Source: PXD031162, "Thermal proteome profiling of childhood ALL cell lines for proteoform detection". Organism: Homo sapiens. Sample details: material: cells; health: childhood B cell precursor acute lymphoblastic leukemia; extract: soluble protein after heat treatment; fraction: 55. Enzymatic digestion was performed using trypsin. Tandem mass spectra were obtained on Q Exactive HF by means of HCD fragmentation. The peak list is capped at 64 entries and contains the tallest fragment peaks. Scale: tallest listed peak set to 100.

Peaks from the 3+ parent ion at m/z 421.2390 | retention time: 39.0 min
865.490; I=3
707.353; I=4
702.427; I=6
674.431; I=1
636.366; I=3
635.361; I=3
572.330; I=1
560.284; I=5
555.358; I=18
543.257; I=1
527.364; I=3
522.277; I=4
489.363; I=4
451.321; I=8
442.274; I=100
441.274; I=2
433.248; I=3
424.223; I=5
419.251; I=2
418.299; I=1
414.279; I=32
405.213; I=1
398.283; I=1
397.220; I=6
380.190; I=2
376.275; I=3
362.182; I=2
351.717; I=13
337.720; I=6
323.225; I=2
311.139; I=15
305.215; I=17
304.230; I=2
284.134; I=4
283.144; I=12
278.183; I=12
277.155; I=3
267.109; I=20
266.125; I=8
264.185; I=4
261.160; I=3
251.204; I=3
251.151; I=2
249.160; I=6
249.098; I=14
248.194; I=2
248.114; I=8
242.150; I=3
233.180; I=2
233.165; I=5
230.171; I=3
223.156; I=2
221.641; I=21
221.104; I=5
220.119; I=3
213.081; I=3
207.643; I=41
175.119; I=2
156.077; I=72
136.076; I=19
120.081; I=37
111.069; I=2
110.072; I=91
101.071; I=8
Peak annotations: 101.071 -> imm. Q, 110.072 -> imm. H, 120.081 -> imm. F, 136.076 -> imm. Y, 156.077 -> y1, 221.641 -> b1²⁺, 233.165 -> internal IF-CO, 242.150 -> internal LQ, 249.160 -> internal YL-CO, 261.160 -> internal IF, 266.125 -> y2-H2O, 267.109 -> y2-NH3, 277.155 -> internal YL, 278.183 -> b2²⁺, 283.144 -> internal FY-CO, 284.134 -> y2, 305.215 -> tag ion, 311.139 -> internal FY, 351.717 -> b3²⁺, 380.190 -> y3-NH3, 397.220 -> y3, 405.213 -> internal YLQ, 414.279 -> a1, 424.223 -> internal IFY, 433.248 -> b4²⁺, 442.274 -> b1, 527.364 -> a2, 543.257 -> y4-NH3, 555.358 -> b2, 560.284 -> y4, 674.431 -> a3, 702.427 -> b3, 707.353 -> y5, 865.490 -> b4
Assignment: [TMTpro]-HIFYLQH, 99%
Formula: C55[13C]7H89N13[15N]2O13
Theoretical neutral mass: 1260.6940 Da
Precursor error: +0.9 ppm
Intensity explained: 80%
Protein: Protein prenyltransferase alpha subunit repeat-containing protein 1 (PTAR1, Q7Z6K3)
Organism: Homo sapiens